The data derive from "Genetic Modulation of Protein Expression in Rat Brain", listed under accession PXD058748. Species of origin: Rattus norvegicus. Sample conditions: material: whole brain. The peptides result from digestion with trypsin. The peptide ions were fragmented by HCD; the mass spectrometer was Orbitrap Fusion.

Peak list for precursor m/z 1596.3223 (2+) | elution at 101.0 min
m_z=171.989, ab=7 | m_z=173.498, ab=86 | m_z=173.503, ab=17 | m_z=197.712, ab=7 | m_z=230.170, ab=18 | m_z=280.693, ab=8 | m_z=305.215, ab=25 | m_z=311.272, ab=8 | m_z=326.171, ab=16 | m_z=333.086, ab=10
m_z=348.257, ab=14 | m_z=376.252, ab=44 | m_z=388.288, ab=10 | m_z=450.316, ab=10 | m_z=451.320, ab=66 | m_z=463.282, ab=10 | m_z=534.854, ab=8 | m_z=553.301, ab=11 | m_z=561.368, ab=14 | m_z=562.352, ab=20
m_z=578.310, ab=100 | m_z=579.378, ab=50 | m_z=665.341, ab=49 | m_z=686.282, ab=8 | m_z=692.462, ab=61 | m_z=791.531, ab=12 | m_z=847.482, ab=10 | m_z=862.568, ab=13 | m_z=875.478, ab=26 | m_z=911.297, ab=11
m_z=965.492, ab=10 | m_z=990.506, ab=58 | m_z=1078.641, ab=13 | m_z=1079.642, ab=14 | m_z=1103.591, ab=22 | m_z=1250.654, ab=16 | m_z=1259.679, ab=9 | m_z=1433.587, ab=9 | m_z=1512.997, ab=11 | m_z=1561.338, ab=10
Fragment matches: y1+ +K(tmtpro) 451.320 | y2+ +Q 579.378 | y3+ +I 692.462 | y4+ +V 791.531 | y5+ +A 862.568 | y7+ +SE 1078.641 | b1+ +(tmtpro)-A 376.252 | b2+ +S 463.282 | b3+ +D 578.310 | b4+ +S 665.341 | b6+ +PI 875.478 | b7+ +D 990.506 | b8+ +L 1103.591 | b9+ +F 1250.654 | y2-H2O+ 561.368 | y2-NH3+ 562.352 | a1+ 348.257 | a6+ 847.482 | int PID 326.171 | int C(cam)GD 333.086 | tag ion 305.215 | y7+ iso1 1079.642
Peptide: (tmtpro)-ASDSPIDLFC(cam)GDFVGDISEAVIQK(tmtpro)
Probability correct: 99%
Molecular formula: C129[13C]14H225N29[15N]4O46S
Mass error: -1.7 ppm
Intensity explained: 72%
Cleavages seen: 14 of 23
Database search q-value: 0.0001
Protein: Guanine deaminase (Gda, Q9WTT6)
Protein's organism: Rattus norvegicus
Measured neutral mass: 3190.630 Da
Residues whose order the peaks leave open: P5-I6, C10-I17, S18-E19